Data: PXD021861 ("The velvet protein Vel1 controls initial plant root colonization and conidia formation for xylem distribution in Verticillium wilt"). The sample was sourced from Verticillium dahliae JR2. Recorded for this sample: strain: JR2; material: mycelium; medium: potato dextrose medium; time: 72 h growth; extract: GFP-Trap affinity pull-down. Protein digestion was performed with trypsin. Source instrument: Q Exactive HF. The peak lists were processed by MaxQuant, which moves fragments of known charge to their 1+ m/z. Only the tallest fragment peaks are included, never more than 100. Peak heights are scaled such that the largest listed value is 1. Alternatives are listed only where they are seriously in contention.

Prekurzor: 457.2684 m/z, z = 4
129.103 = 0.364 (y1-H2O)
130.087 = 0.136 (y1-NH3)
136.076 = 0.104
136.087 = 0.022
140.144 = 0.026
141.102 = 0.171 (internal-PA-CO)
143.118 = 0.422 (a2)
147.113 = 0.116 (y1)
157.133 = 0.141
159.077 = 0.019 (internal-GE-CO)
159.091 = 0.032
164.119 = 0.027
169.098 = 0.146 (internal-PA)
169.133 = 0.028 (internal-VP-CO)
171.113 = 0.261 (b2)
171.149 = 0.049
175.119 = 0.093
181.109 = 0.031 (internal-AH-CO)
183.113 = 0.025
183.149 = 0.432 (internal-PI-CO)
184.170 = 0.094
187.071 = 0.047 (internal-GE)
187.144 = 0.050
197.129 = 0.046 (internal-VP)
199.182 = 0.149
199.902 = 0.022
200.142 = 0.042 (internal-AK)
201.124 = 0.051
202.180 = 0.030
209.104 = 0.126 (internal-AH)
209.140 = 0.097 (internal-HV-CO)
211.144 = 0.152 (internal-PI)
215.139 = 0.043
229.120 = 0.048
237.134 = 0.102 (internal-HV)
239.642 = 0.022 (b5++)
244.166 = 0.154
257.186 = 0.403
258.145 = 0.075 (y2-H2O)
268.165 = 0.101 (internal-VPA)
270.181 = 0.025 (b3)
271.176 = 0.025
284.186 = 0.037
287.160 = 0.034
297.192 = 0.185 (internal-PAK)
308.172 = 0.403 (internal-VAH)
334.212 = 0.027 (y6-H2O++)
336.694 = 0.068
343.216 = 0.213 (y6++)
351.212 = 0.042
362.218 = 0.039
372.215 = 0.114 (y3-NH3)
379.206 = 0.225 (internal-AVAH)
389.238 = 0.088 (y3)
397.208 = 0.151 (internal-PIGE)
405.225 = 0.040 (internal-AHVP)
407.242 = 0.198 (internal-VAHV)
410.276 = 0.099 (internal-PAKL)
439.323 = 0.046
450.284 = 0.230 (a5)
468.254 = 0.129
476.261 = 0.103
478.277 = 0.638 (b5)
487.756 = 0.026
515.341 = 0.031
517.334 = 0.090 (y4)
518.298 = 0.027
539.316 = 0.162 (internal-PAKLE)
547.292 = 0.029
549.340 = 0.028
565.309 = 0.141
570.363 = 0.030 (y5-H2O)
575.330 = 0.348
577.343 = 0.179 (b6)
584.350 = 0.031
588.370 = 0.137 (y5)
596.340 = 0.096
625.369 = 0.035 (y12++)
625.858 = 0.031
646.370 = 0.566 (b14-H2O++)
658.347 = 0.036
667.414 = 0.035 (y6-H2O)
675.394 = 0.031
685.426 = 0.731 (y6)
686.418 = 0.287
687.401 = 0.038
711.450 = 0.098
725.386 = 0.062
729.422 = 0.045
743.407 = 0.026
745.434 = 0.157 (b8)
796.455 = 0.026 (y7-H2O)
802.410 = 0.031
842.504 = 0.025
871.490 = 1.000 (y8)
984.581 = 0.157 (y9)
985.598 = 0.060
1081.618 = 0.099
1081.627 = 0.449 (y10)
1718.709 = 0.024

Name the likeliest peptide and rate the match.
VAVAHVPAPIGEPAKLEK
Confidence: 0.99
Next best: n/a

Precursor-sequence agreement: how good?
Referenced to the computed m/z of 457.2688, the error is -0.9 ppm.

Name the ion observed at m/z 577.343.
You are looking at b6 at m/z 577.343, which corresponds to the first 6 residues (VAVAHV), charge 1+.

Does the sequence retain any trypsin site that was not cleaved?
Yes, 1; the enzyme did not cut after K15.